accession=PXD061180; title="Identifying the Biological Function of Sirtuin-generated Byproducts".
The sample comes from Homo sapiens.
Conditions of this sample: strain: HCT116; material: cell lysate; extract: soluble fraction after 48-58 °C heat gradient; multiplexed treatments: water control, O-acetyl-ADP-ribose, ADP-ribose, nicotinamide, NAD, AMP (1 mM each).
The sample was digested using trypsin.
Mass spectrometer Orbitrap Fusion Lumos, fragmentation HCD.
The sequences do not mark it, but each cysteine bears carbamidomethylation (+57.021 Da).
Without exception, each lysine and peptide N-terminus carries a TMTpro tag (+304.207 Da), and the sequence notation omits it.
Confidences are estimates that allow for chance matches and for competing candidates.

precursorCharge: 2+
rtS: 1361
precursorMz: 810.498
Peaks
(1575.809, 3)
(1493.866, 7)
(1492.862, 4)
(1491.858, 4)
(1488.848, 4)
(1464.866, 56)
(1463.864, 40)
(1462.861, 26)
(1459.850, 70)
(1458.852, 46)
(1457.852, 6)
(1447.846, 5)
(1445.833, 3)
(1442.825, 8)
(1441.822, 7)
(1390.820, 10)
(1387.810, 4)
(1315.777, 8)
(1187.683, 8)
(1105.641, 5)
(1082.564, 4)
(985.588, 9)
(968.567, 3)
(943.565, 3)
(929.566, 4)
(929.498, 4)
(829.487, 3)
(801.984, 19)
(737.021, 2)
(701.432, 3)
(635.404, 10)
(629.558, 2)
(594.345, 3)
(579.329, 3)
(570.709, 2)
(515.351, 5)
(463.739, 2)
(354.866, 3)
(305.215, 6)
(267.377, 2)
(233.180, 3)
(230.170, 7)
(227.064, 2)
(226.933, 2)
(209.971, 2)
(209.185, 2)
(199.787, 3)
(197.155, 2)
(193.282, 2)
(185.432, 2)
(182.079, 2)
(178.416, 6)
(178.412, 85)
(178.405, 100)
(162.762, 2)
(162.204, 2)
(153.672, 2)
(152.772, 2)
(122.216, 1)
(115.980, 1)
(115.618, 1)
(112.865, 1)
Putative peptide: PIWQRPSK, 35%
Precursor neutral mass: 1618.981 Da
Ion assignments: {"635.404": "y3", "1105.641": "y6", "515.351": "b2", "701.432": "b3", "829.487": "b4", "985.588": "b5", "968.567": "b5-17", "801.984": "precursor-17^2", "305.215": "tag ion"}